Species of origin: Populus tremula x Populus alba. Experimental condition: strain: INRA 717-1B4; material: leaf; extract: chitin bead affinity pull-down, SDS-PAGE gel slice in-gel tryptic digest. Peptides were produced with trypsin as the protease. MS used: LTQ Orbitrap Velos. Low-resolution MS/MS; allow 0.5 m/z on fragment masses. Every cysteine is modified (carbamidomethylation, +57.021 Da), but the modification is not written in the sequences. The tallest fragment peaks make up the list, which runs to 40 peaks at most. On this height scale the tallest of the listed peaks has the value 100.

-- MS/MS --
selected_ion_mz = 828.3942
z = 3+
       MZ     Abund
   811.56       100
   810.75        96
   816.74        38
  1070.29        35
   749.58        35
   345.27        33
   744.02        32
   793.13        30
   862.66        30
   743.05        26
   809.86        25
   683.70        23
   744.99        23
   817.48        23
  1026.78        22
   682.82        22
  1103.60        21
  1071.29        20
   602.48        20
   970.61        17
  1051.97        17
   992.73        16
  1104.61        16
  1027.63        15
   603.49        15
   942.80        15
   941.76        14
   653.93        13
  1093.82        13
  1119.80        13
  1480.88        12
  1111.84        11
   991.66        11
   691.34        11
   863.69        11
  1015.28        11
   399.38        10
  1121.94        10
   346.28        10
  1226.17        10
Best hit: LPGDM(ox)TTEELNM(ox)QEIFGLSTPK
Assignment confidence: probable
PTMs: oxidation on M5 and oxidation on M12
Formula: C106H171N25O39S2
Monoisotopic mass: 2482.1607 Da
Share of listed intensity explained: 44%
Cleavages seen: 8 of 21
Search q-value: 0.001
Stretches of unproven order: L1-L10, N11-M12, G17-L18, T20-K22
Peak annotations:
* 345.27 = y3
* 602.48 = y6
* 682.82 = b12++
* 691.34 = y12++
* 749.58 = y7
* 811.56 = b14++
* 862.66 = y8
* 863.69 = y8 isotope
* 941.76 = b16++
* 991.66 = y9
* 1026.78 = b18++
* 1070.29 = b19++
* 1103.60 = b10
* 1104.61 = b10 isotope
* 1111.84 = b20-H2O++
* 1119.80 = y10